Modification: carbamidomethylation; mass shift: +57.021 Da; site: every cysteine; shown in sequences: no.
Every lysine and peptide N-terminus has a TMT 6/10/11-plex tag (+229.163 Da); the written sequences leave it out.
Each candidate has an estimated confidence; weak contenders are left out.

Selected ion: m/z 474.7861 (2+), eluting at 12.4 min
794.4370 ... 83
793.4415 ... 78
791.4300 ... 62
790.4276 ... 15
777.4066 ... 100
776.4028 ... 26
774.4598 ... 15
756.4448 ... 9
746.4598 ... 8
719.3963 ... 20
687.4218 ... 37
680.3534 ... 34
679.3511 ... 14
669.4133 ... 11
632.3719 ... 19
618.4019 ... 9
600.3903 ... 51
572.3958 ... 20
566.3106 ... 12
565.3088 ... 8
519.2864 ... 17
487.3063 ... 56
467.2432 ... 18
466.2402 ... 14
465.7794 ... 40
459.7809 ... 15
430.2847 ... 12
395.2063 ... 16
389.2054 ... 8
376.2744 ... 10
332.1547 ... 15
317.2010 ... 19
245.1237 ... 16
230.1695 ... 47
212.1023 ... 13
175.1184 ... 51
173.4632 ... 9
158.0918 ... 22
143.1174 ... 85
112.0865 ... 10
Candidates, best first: {"SIGISSR": "high, 99%"}
Modifications: only the fixed ones
Cleavages seen: 6 of 6
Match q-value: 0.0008
Protein match: glycine--tRNA ligase (CTHT_0023340, G0S4S3)
Location: 570-576
Protein's organism: Chaetomium thermophilum
Neutral mass: 947.558 Da
Order not shown by the fragments: none
What each peak is:
794.4370 ... 83 "?"
793.4415 ... 78 "?"
791.4300 ... 62 "?"
790.4276 ... 15 "?"
777.4066 ... 100 "?"
776.4028 ... 26 "?"
774.4598 ... 15 "b6"
756.4448 ... 9 "b6-H2O"
746.4598 ... 8 "a6"
719.3963 ... 20 "?"
687.4218 ... 37 "b5"
680.3534 ... 34 "?"
679.3511 ... 14 "?"
669.4133 ... 11 "b5-H2O"
632.3719 ... 19 "y6"
618.4019 ... 9 "?"
600.3903 ... 51 "b4"
572.3958 ... 20 "a4"
566.3106 ... 12 "?"
565.3088 ... 8 "?"
519.2864 ... 17 "y5"
487.3063 ... 56 "b3"
467.2432 ... 18 "?"
466.2402 ... 14 "?"
465.7794 ... 40 "p-H2O²⁺"
459.7809 ... 15 "?"
430.2847 ... 12 "b2"
395.2063 ... 16 "?"
389.2054 ... 8 "?"
376.2744 ... 10 "?"
332.1547 ... 15 "y3-NH3"
317.2010 ... 19 "b1"
245.1237 ... 16 "y2-NH3"
230.1695 ... 47 "cleaved tag"
212.1023 ... 13 "?"
175.1184 ... 51 "y1"
173.4632 ... 9 "?"
158.0918 ... 22 "y1-NH3"
143.1174 ... 85 "?"
112.0865 ... 10 "Imm-R-NH3"

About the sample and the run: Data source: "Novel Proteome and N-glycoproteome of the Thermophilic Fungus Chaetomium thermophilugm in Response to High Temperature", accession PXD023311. The sample comes from Thermochaetoides thermophila. Recorded for this sample: strain: CGMCC 3.17990; material: mycelium; medium: CCM medium; time: 3 days growth; temperature: 30, 50 and 55 °C mixed in one TMT set; fraction: 2. Peptides were produced with trypsin as the protease. The spectra come from Q Exactive Plus, and fragmentation was by HCD.